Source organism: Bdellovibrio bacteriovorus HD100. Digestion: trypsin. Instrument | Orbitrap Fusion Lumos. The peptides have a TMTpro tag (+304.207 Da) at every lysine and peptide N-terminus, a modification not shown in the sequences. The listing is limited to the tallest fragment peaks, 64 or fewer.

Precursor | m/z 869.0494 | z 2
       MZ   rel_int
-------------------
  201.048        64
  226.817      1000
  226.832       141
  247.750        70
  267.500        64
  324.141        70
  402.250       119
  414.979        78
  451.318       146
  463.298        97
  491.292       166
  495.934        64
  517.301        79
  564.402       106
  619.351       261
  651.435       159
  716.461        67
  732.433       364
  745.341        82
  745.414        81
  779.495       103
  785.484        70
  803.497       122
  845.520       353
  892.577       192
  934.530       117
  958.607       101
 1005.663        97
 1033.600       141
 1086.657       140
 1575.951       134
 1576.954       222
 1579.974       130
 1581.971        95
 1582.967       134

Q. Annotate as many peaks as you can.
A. {"451.32": "y1 +K", "564.40": "y2 +L", "651.44": "y3 +S", "779.50": "y4 +Q", "892.58": "y5 +L", "1005.66": "y6 +I", "491.29": "b1 +W", "619.35": "b2 +Q", "732.43": "b3 +L", "845.52": "b4 +I", "958.61": "b5 +L", "1086.66": "b6 +Q", "463.30": "a1"}

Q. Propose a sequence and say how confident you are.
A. WQLILQSLK 0.99

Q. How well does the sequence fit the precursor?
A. Error in ppm: -0.2 (calculated m/z 869.0496).